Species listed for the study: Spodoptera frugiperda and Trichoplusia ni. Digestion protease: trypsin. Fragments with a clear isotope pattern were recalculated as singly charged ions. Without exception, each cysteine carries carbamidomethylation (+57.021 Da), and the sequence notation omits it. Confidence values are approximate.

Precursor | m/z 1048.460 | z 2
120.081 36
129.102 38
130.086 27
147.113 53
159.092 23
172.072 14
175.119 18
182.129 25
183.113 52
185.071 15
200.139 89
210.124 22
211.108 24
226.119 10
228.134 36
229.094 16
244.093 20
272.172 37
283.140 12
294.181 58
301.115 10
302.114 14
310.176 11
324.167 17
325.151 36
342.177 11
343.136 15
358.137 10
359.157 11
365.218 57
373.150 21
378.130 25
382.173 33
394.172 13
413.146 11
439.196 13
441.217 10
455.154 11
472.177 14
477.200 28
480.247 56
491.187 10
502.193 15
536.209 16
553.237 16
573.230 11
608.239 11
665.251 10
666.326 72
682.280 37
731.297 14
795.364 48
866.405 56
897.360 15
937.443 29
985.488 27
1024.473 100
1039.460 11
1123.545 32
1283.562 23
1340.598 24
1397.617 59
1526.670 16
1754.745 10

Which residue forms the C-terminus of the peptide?
Lysine, i.e. K.

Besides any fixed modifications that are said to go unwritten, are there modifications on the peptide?
The answer is no.

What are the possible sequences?
QVNGGNEGGCVSAAEWDAFK
Estimated confidence: high

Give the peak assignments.
y9 = 1024.47, a2 = 200.14, y5 = 666.33, y13 = 1397.62, y2 = 294.18, y3 = 365.22, y7 = 866.41, y4 = 480.25, y1 = 147.11, y6 = 795.36, y1-H2O = 129.10, b7-NH3 = 682.28, imm F = 120.08, b2 = 228.13, b3-NH3 = 325.15, b4-NH3 = 382.17, y10 = 1123.55, y8 = 937.44, y1-NH3 = 130.09, b2-NH3 = 211.11, y12 = 1340.60, y11 = 1283.56, imm W = 159.09, b2-H2O = 210.12, int WDA = 373.15, int NE = 244.09, b3-H2O = 324.17, int NGG = 229.09, y14 = 1526.67, b6-NH3 = 553.24, int AEWD = 502.19, int NGGN = 343.14, int NG = 172.07, int WD = 302.11, b5-NH3 = 439.20, precursor-H2O++ = 1039.46, int SAAE = 359.16, b3 = 342.18, y17 = 1754.75, int GGNE = 358.14, int GNE = 301.12

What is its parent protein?
Protein enabled isoform X1 (LOC118276815, A0A9R0F0B6, Spodoptera frugiperda), residues 661 to 680 (shared; other genes: 2).

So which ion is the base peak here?
That peak, m/z 1024.473, is y9: the last 9 residues (SAAEWDAFK), charge 1+.

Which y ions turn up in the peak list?
y1, y2, y3, y4, y5, y6, y7, y8, y9, y10, y11, y12, y13, y14 and y17.